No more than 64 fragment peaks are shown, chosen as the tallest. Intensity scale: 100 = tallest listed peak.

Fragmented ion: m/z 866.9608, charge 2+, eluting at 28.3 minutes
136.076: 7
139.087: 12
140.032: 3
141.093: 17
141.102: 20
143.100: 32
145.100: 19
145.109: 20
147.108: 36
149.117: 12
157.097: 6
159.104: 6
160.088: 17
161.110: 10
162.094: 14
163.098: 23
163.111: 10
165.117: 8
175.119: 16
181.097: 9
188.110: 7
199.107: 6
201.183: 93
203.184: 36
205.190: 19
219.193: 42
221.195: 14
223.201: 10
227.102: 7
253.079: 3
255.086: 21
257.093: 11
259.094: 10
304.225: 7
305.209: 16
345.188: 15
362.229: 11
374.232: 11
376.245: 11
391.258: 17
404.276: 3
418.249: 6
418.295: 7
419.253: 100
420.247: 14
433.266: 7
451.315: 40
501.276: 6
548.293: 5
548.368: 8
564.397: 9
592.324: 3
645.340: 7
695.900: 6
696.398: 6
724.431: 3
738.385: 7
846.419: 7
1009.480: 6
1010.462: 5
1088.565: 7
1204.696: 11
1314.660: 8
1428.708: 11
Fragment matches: y1 (451.315); y2 (564.397); y3 (724.431); y5++ (501.276); y6 (1088.565); y8 (1314.660); b1 (419.253); b3 (645.340); b5 (846.419); b6 (1009.480); a1 (391.258); immonium Y (136.076); whole tag (305.209)
Interpretation: [iTRAQ8plex]-NPESNYC[Carbamidomethyl]LK[iTRAQ8plex]
Match probability: 99%
Mods: an iTRAQ 8-plex tag on the N-terminus, carbamidomethylation on C7 and an iTRAQ 8-plex tag on K9 | Calculated mass: 1731.9075 Da | Intensity explained: 24% | Cleavages seen: 7 of 8 | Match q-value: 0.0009 | Precursor neutral mass: 1731.907 Da

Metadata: This sample is of Homo sapiens origin. Recorded for this sample: material: uterosacral ligament connective tissue. Protease used: trypsin. The spectra were recorded on Q Exactive.